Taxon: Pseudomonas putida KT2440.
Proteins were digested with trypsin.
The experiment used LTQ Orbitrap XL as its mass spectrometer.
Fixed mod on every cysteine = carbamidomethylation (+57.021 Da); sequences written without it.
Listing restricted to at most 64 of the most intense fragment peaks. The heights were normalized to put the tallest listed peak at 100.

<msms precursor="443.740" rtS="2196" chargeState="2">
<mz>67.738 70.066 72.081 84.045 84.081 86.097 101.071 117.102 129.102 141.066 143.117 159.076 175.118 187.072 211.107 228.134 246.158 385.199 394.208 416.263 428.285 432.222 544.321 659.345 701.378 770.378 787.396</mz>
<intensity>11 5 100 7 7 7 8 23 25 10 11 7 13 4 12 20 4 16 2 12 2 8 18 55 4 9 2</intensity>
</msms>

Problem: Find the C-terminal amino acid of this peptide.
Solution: Arginine [R].

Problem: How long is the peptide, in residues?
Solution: Its length is 8 residues.

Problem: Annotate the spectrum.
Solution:
72.08 immonium V
84.05 immonium Q-NH3
86.10 immonium L/I
101.07 immonium Q
175.12 y1
211.11 b2-NH3
228.13 b2
246.16 y2
385.20 y7-H2O++
394.21 y7++
416.26 y4
544.32 y5
659.35 y6
770.38 y7-NH3
787.40 y7

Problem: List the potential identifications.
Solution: VQDQGLAR (confidence 99%)